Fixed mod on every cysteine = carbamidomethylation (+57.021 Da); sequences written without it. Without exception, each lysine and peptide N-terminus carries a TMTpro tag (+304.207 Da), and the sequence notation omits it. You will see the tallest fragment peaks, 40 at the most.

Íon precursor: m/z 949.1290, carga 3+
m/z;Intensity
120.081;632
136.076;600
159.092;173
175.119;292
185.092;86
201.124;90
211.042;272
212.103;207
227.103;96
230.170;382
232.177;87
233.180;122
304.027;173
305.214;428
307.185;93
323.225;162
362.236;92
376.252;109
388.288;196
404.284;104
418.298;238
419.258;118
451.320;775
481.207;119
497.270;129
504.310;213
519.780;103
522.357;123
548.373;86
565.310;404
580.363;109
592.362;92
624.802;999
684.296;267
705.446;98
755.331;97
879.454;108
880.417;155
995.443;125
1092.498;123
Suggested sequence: GGPPFAFVEFEDPRDAEDAVYGR [good]
Chemical formula: C123[13C]7H186N30[15N]2O40; Error: -1.0 ppm; Intensity explained: 46%; Cleavages seen: 7 of 22; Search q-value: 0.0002; Protein match: Serine/arginine-rich splicing factor 1 (Srsf1, A0A8I6GMR8); Taxon: Rattus norvegicus
Peak assignments:
mz,ion
120.081,F immonium
136.076,Y immonium
175.119,y1
305.214,whole tag
362.236,b1
419.258,b2
565.310,y5
624.802,y11^2+
684.296,int. PRDAED
880.417,y8
995.443,y9

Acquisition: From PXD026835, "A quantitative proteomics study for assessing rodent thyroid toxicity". Taxonomy: Rattus norvegicus. The sample: strain: Wistar (RjHan:WI), male; material: liver; fraction: 2. The digesting enzyme was trypsin. Precursors were fragmented using HCD; instrument: Q Exactive HF.